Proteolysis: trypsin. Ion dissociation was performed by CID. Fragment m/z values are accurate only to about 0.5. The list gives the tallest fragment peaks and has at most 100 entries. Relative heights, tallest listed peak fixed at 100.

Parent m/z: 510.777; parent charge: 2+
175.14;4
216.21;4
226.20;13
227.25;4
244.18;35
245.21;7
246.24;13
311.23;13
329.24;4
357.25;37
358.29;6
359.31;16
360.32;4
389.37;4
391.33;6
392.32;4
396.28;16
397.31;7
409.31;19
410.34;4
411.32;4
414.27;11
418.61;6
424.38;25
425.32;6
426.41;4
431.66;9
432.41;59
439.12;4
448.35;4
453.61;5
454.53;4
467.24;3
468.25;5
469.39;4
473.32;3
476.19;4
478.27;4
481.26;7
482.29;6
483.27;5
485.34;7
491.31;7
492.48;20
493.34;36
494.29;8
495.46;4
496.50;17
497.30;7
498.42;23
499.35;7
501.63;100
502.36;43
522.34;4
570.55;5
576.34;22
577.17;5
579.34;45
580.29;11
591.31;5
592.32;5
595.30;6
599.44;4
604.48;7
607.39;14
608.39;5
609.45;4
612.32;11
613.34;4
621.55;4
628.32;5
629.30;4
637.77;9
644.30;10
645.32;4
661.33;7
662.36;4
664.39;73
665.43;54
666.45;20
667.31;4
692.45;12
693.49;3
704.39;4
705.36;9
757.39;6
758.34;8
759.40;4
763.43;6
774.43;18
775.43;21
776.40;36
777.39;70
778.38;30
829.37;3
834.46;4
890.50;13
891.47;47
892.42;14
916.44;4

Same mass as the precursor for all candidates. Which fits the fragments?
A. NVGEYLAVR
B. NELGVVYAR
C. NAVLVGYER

Answer: B (NELGVVYAR). Match counts for b and y ions: 4 for A, 13 for B and 5 for C.

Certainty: 0.99
Annotated peaks:
* 175.14 = y1
* 216.21 = a2
* 226.20 = b2-18
* 244.18 = b2
* 246.24 = y2
* 329.24 = a3
* 357.25 = b3
* 358.29 = b3 isotope
* 396.28 = b4-18
* 409.31 = y3
* 410.34 = y3 isotope
* 414.27 = b4
* 485.34 = a5
* 491.31 = y4-17
* 501.63 = precursor-18^2+
* 595.30 = b6-17
* 607.39 = y5
* 608.39 = y5 isotope
* 612.32 = b6
* 613.34 = b6 isotope
* 664.39 = y6
* 757.39 = b7-18
* 758.34 = b7-17
* 759.40 = b7-17 isotope
* 775.43 = b7
* 777.39 = y7
* 778.38 = y7 isotope